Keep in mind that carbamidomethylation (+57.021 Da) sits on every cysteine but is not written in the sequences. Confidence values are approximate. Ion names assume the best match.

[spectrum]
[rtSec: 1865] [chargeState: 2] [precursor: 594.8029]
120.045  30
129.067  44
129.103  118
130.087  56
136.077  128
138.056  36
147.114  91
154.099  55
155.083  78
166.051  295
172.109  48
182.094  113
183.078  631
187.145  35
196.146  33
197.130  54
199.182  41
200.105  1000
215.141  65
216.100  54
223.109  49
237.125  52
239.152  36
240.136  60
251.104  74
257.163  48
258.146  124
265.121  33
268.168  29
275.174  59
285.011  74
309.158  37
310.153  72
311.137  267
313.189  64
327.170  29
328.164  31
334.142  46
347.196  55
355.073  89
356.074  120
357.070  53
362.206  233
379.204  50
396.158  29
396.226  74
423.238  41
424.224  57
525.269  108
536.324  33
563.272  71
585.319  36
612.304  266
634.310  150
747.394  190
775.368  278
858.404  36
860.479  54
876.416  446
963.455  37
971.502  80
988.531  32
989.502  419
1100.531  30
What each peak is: y1 (147.114), y2 (275.174), y3 (362.206), y4 (525.269), y5 (612.304), y6 (775.368), y7 (876.416), y8 (989.502), b2 (200.105), b3 (313.189), y1-H2O (129.103), y1-NH3 (130.087), y2-H2O (257.163), y2-NH3 (258.146), y7-H2O (858.404), y9-NH3 (1100.531), b2-H2O (182.094), b2-NH3 (183.078), b4-H2O (396.226), a2 (172.109), int(IT-CO) (187.145), int(IT-H2O) (197.130), int(IT) (215.141), int(SQ) (216.100), int(YS-CO) (223.109), int(TY-CO) (237.125), int(YS) (251.104), int(TY) (265.121), imm. Y (136.077)
Sequences that fit:
* AQITYSYSQK (firm, 99%)
PTMs: none
Precursor error: +7.6 ppm
Intensity explained: 66%
Protein: Protocadherin-20 (PCDH20, Q8N6Y1)
Measured neutral mass: 1187.591 Da
Residues the ladder does not order: A1-Q2

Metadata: The material is from Homo sapiens. The spectra were recorded with HCD fragmentation.